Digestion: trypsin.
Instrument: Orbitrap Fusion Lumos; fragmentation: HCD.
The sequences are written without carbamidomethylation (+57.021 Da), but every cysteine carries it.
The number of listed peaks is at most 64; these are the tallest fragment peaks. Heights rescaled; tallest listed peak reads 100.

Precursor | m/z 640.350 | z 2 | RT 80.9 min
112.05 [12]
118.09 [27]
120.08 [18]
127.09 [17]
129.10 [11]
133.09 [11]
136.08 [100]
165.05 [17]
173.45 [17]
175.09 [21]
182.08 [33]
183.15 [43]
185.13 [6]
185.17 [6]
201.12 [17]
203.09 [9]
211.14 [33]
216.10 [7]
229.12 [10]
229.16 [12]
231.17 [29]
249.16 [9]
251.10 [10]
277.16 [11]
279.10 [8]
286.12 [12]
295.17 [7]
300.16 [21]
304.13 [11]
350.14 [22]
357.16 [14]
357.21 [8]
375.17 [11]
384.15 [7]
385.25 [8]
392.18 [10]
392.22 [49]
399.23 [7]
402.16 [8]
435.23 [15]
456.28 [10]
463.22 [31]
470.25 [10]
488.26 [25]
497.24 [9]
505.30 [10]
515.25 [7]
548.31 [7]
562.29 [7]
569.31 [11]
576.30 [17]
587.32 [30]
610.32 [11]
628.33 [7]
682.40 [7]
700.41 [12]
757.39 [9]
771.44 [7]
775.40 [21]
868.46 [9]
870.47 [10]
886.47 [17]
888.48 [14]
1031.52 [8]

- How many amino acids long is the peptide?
  The peptide is 12 residues long.

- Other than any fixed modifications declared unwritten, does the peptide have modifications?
  No.

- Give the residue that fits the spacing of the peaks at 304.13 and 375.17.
  The observed gap, 71.04, agrees with the residue mass of alanine (A), 71.04.

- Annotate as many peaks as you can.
  118.09 [y1] | 136.08 [imm(Y)] | 175.09 [a2] | 203.09 [b2] | 231.17 [y2] | 286.12 [b3-H2O] | 300.16 [int. LAD] | 304.13 [b3] | 350.14 [int. ADY] | 357.16 [b4-H2O] | 375.17 [b4] | 385.25 [int. TALV] | 392.18 [int. DYL] | 399.23 [int. VLAD] | 463.22 [int. LADY] | 470.25 [b5-H2O] | 488.26 [b5] | 562.29 [y5-H2O] | 569.31 [b6-H2O] | 587.32 [b6] | 682.40 [b7-H2O] | 700.41 [b7] | 771.44 [b8] | 868.46 [b9-H2O] | 886.47 [b9] | 1031.52 [b10-H2O]

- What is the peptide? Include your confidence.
  AMTALVLADYLV
Probability: 0.99